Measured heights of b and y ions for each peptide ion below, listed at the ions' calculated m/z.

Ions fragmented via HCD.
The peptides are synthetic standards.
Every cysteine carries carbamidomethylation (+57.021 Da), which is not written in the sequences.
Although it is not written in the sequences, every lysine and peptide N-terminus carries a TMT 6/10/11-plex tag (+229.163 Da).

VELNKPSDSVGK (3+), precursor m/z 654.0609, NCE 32
(671.393, 1000) = b8^2+
(619.398, 590) = y4
(521.837, 450) = b5^2+
(816.472, 340) = y11^2+
(918.509, 340) = y7
(433.297, 170) = y2
(751.951, 170) = y10^2+
(329.239, 160) = b1
(458.281, 140) = b2
(695.409, 110) = y9^2+
(638.387, 100) = y8^2+
(714.909, 90) = b9^2+
(764.443, 90) = b10^2+
(685.408, 80) = b4
(613.879, 70) = b7^2+
(532.366, 60) = y3
(571.365, 60) = b3
(734.425, 50) = y5
(821.457, 50) = y6
(376.276, 40) = y1
(792.953, 30) = b11^2+
(1042.666, 30) = b5
(459.758, 20) = y7^2+
(570.363, 20) = b6^2+
(1341.778, 20) = b8

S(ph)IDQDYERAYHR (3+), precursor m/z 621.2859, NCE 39
(175.119, 1000) = y1
(497.746, 630) = y7^2+
(619.289, 320) = y9^2+
(546.278, 190) = y4
(351.693, 150) = y5^2+
(312.178, 110) = y2
(475.241, 100) = y3
(625.280, 90) = b3
(397.169, 80) = b1
(868.365, 60) = b5
(676.803, 40) = y10^2+
(416.215, 30) = y6^2+
(555.260, 30) = y8^2+
(733.345, 20) = y11^2+
(238.124, 10) = y3^2+
(510.253, 10) = b2

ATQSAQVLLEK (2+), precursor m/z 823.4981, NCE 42
(816.441, 1000) = b6
(301.207, 720) = b1
(376.276, 700) = y1
(688.383, 540) = b5
(617.346, 530) = b4
(402.255, 500) = b2
(530.314, 460) = b3
(915.510, 400) = b7
(505.318, 370) = y2
(618.402, 330) = y3
(731.486, 310) = y4
(1028.594, 190) = b8
(830.555, 120) = y5
(1141.678, 50) = b9
(958.613, 40) = y6
(1116.683, 30) = y8

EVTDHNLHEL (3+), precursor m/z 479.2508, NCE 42
(674.356, 1000) = b4
(463.232, 740) = b6^2+
(406.211, 620) = b5^2+
(359.213, 450) = b1
(458.281, 260) = b2
(132.102, 170) = y1
(559.329, 130) = b3
(398.203, 100) = y3
(811.415, 90) = b5
(925.458, 90) = b6
(519.775, 60) = b7^2+
(511.287, 20) = y4
(1038.542, 10) = b7

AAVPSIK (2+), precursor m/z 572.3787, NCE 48
(372.244, 1000) = b2
(301.207, 530) = b1
(673.445, 440) = y4
(471.313, 320) = b3
(376.276, 290) = y1
(489.360, 110) = y2
(576.392, 100) = y3
(655.398, 50) = b5
(772.513, 30) = y5
(843.550, 10) = y6

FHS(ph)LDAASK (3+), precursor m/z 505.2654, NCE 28
(455.207, 1000) = b5^2+
(463.308, 750) = y2
(534.345, 520) = y3
(490.726, 410) = b6^2+
(605.382, 320) = y4
(376.276, 260) = y1
(720.409, 180) = y5
(341.152, 140) = b3^2+
(526.244, 110) = b7^2+
(514.298, 90) = b2
(257.652, 50) = b2^2+
(397.694, 30) = b4^2+
(377.239, 20) = b1

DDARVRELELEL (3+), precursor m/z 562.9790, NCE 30
(614.356, 1000) = y10^2+
(460.224, 880) = b2
(132.102, 40) = y1
(345.197, 40) = b1
(657.354, 40) = b9^2+
(778.418, 40) = b11^2+